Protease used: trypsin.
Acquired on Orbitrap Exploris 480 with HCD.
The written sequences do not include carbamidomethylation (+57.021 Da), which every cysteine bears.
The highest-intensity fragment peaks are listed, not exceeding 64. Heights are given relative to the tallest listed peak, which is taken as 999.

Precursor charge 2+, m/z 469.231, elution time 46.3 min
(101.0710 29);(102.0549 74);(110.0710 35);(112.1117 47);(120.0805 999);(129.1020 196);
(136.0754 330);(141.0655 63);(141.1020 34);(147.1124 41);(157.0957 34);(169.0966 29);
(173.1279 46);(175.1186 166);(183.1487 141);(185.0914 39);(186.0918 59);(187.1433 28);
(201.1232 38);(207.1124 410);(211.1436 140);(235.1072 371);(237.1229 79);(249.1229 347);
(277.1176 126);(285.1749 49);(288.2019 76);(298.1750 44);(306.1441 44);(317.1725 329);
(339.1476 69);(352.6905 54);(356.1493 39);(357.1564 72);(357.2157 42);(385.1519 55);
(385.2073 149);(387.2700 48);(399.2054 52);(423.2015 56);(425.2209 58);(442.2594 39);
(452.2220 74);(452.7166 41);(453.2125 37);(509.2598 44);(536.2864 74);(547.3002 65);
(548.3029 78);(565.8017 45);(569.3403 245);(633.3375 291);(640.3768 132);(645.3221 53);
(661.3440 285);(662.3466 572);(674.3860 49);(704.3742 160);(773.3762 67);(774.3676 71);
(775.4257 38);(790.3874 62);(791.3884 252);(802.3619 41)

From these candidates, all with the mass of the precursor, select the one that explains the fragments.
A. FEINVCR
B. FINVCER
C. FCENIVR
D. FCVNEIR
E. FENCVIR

The answer is E.

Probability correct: 99%
Ion assignments: E immonium at 102.0549 | F immonium at 120.0805 | y1 at 175.1186 | a2 at 249.1229 | b2 at 277.1176 | y2 at 288.2019 | y3 at 387.2700 | y4 at 547.3002 | y5 at 661.3440 | y6 at 790.3874